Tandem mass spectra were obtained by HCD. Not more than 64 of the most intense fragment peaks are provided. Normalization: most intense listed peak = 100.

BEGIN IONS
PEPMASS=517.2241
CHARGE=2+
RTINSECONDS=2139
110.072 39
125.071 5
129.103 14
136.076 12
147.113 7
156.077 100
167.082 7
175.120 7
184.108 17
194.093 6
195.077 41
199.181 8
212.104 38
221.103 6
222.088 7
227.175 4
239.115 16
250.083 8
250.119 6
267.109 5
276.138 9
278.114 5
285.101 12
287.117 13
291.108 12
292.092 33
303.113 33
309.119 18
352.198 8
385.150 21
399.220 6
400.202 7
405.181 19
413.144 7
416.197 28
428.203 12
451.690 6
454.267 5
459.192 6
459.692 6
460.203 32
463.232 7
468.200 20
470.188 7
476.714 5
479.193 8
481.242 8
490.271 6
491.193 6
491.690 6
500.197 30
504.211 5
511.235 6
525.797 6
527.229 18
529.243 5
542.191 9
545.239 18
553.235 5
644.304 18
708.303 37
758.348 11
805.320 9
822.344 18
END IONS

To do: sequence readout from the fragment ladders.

The precursor sits at m/z 517.2241 with charge 2+, so the neutral mass is 1032.434 Da.

y series, read from the C-terminus, beginning at water plus a proton (19.018):
y1 156.077: +137.059 = H
y2 303.113: +147.036 = M(+15.99)
y3 416.197: +113.084 = L/I
y4 545.239: +129.042 = E
y5 708.303: +163.064 = Y
y6 822.344: +114.041 = N
The last y ion falls 211.10 short of MH+, which corresponds to a mass that would fit N + P

Combined: <211.10>NYELM(ox)H. These steps give only the mass of each gap. Read L as L or I.

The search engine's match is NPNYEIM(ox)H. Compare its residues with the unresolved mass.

211.10: NP, 211.096 by calculation
The peptide's calculated mass is 1032.433 Da.

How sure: 99%
Peak labels:
110.072 H immonium
136.076 Y immonium
156.077 y1
184.108 a2
194.093 b2-H2O
195.077 b2-NH3
212.104 b2
239.115 y2-CH4SO
250.119 int. NY-CO
278.114 int. NY
285.101 y2-H2O
303.113 y2
309.119 b3-NH3
352.198 y3-CH4SO
416.197 y3
428.203 y7-CH4SO 2+
451.690 y7-NH3 2+
460.203 y7 2+
481.242 y4-CH4SO
504.211 int. PNYE
527.229 y4-H2O
545.239 y4
553.235 int. YEIM(ox)
644.304 y5-CH4SO
708.303 y5
758.348 y6-CH4SO
805.320 y6-NH3
822.344 y6